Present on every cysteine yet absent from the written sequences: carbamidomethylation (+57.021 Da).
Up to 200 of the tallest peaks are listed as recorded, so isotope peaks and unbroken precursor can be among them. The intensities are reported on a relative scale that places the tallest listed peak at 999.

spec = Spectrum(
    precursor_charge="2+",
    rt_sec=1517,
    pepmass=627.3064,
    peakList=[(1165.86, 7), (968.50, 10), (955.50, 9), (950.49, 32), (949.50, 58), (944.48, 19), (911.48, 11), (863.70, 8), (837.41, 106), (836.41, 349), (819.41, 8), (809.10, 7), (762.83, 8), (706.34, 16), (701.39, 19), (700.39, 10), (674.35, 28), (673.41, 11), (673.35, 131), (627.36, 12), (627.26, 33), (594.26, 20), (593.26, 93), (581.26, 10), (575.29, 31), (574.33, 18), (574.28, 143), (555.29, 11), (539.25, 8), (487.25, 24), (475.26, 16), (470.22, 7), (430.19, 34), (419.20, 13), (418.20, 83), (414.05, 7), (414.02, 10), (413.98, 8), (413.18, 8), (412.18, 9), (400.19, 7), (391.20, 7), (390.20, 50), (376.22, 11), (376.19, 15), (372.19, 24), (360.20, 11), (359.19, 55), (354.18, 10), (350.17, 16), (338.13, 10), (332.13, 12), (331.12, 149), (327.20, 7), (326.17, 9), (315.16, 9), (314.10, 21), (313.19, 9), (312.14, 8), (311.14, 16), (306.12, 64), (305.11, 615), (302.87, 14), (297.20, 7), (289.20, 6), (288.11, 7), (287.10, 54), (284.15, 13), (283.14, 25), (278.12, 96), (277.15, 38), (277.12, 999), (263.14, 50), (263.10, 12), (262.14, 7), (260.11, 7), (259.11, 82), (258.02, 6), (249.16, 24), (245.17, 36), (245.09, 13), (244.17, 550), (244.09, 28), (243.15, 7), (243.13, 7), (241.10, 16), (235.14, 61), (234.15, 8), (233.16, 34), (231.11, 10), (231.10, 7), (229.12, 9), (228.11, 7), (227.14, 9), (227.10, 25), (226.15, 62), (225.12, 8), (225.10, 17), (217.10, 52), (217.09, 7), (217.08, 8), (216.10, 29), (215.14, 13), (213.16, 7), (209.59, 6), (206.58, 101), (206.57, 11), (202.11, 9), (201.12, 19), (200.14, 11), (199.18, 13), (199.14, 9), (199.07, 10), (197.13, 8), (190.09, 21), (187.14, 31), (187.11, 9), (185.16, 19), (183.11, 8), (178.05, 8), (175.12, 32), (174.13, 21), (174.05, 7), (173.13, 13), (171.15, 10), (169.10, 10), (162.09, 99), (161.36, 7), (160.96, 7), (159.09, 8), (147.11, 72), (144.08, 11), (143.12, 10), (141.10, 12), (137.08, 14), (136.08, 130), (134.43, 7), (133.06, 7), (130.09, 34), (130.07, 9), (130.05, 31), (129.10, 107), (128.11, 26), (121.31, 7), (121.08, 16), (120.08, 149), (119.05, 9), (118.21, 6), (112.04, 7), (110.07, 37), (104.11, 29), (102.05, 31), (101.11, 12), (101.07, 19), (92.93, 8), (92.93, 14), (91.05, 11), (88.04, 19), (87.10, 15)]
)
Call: (ac)-DFIYVSQDPK
Reliability: 0.80
Alternatives: anything else, 0.20
Annotation:
| m/z | ion |
|---|---|
| 88.04 | D immonium |
| 101.07 | Q immonium |
| 101.11 | K immonium |
| 120.08 | F immonium |
| 121.08 | F immonium iso1 |
| 129.10 | y1-18 |
| 130.05 | a1 |
| 130.09 | y1-17 |
| 136.08 | Y immonium |
| 137.08 | Y immonium iso1 |
| 147.11 | y1 |
| 169.10 | internal VS-18 |
| 187.11 | internal VS |
| 216.10 | internal SQ |
| 226.15 | y2-18 |
| 227.14 | y2-17 |
| 235.14 | internal YV-28 |
| 244.09 | internal QD |
| 244.17 | y2 |
| 245.17 | y2 iso1 |
| 249.16 | internal IY-28 |
| 263.14 | internal YV |
| 277.12 | a2 |
| 277.15 | internal IY |
| 278.12 | a2 iso1 |
| 287.10 | b2-18 |
| 288.11 | b2-18 iso1 |
| 305.11 | b2 |
| 306.12 | b2 iso1 |
| 315.16 | internal VSQ |
| 331.12 | internal SQD |
| 332.13 | internal SQD iso1 |
| 350.17 | internal YVS |
| 359.19 | y3 |
| 360.20 | y3 iso1 |
| 376.22 | internal IYV |
| 390.20 | a3 |
| 391.20 | a3 iso1 |
| 400.19 | b3-18 |
| 418.20 | b3 |
| 419.20 | b3 iso1 |
| 430.19 | internal VSQD |
| 470.22 | y4-17 |
| 487.25 | y4 |
| 574.28 | y5 |
| 575.29 | y5 iso1 |
| 581.26 | b4 |
| 673.35 | y6 |
| 674.35 | y6 iso1 |
| 836.41 | y7 |
| 837.41 | y7 iso1 |
| 949.50 | y8 |
| 950.49 | y8 iso1 |

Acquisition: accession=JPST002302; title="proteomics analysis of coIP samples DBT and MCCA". Source organism: Mus musculus. Experimental condition: genotype: wild type; treatment: IgG control pull-down. The protease here was trypsin. Fragmentation was carried out by HCD, with Q Exactive as the instrument.